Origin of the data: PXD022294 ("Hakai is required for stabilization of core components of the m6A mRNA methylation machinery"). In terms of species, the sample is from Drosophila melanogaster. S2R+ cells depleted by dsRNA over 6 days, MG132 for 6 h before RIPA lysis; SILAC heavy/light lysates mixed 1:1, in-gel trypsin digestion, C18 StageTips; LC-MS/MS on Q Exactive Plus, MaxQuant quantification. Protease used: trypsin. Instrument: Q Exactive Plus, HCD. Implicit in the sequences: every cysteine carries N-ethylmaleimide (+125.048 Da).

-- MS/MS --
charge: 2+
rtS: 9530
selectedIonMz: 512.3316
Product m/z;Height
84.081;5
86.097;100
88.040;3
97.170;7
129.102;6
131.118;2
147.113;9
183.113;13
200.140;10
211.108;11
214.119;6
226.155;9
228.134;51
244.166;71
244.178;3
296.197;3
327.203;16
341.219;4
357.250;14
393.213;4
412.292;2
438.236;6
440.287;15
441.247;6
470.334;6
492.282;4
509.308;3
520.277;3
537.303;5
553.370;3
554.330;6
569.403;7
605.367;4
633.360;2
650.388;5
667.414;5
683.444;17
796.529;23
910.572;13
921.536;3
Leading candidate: LNLNVIIPK (99%)
Formula: C48H86N12O12; Calculated mass: 1022.6488 Da; Cleavages seen: 8 of 8; Protein: Proteasome-associated protein ECM29 homolog (CG8858, Q9V677); Taxon: Drosophila melanogaster; Measured neutral mass: 1022.649 Da; Order not fixed by the main ion series: none
What each peak is:
y1	147.113
y2	244.166
y3	357.250
y4	470.334
y5	569.403
y6	683.444
y7	796.529
y8	910.572
b2	228.134
b3	341.219
b5	554.330
b6	667.414
y1-H2O	129.102
y2-H2O	226.155
b2-NH3	211.108
b4-NH3	438.236
b5-NH3	537.303
b6-NH3	650.388
a2	200.140
int(NV)	214.119
int(LNV)	327.203
int(LNVI)	440.287
int(NLNV)	441.247
Imm-K-NH3	84.081
Imm-L/I	86.097